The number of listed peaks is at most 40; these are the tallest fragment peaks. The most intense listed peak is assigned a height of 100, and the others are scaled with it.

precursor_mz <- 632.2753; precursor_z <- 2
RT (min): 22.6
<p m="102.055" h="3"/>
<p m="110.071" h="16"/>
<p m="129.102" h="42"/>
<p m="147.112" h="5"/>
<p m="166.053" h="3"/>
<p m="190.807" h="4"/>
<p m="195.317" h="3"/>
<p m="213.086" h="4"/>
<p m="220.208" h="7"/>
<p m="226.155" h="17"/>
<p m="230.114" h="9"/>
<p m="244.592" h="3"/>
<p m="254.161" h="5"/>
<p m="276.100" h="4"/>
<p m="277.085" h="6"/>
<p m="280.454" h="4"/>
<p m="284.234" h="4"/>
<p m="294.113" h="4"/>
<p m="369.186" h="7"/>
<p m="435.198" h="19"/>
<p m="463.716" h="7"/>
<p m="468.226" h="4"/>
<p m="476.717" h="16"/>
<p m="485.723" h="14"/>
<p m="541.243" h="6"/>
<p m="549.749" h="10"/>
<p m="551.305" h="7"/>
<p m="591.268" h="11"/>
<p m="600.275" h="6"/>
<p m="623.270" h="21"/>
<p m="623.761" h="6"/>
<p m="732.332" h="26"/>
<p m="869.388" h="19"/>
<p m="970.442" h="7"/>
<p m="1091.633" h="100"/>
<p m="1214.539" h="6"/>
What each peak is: 166.053 -> y(1), 294.113 -> y(2), 254.161 -> b(2), 369.186 -> b(3), 732.332 -> b(6), 869.388 -> b(7), 435.198 -> b(7)^2+, 970.442 -> b(8), 485.723 -> b(8)^2+, 549.749 -> b(9)^2+, 230.114 -> y(2)-CH4SO, 276.100 -> y(2)-H2O, 277.085 -> y(2)-NH3, 476.717 -> b(8)-H2O^2+, 541.243 -> b(9)-NH3^2+, 600.275 -> precursor-CH4SO^2+, 623.270 -> precursor-H2O^2+, 623.761 -> precursor-NH3^2+, 213.086 -> int(PD), 102.055 -> immonium E, 110.071 -> immonium H
Proposed peptide: RPDAYEHTQM[Oxidation], confident
Modified residues: oxidation on M10
Chemical formula: C52H78N16O19S
Error: +0.8 ppm
Cleavages seen: 6 of 9
Source protein: B-cell receptor-associated protein 29 (BCAP29, Q9UHQ4)
Location: 86-95
Protein's organism: Homo sapiens

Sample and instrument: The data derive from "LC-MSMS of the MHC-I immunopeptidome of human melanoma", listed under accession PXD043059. Taxonomy: Homo sapiens. Sample conditions: extract: MHC class I immunoprecipitated peptides. No protease digestion was performed before the peptides were measured. The data come from orbitrap.